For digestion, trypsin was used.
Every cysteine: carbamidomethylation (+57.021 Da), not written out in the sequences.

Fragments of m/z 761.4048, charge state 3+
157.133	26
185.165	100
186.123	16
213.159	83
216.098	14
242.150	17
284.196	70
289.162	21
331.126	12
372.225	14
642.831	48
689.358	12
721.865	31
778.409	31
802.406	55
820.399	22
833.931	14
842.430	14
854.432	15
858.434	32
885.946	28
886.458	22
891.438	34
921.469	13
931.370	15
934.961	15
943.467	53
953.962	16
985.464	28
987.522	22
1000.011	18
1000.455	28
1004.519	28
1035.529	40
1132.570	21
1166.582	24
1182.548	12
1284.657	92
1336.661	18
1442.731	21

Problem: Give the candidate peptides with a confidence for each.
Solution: LVAIDSQLGTPAEGKPFGEGPAK - 0.99

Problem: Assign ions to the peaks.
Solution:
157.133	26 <unassigned>
185.165	100 <a2>
186.123	16 <int. GK>
213.159	83 <b2>
216.098	14 <int. SQ>
242.150	17 <int. QL>
284.196	70 <b3>
289.162	21 <unassigned>
331.126	12 <int. DSQ>
372.225	14 <y4>
642.831	48 <y13^2+>
689.358	12 <unassigned>
721.865	31 <y15^2+>
778.409	31 <y16^2+>
802.406	55 <y8>
820.399	22 <unassigned>
833.931	14 <y17-NH3^2+>
842.430	14 <y17^2+>
854.432	15 <unassigned>
858.434	32 <unassigned>
885.946	28 <y18^2+>
886.458	22 <unassigned>
891.438	34 <unassigned>
921.469	13 <unassigned>
931.370	15 <unassigned>
934.961	15 <y19-NH3^2+>
943.467	53 <y19^2+>
953.962	16 <unassigned>
985.464	28 <unassigned>
987.522	22 <y10>
1000.011	18 <y20^2+>
1000.455	28 <unassigned>
1004.519	28 <unassigned>
1035.529	40 <y21^2+>
1132.570	21 <unassigned>
1166.582	24 <unassigned>
1182.548	12 <unassigned>
1284.657	92 <y13>
1336.661	18 <unassigned>
1442.731	21 <y15>

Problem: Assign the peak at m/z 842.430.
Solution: m/z 842.430, ion y17^2+, the last 17 residues (QLGTPAEGKPFGEGPAK), charge 2+.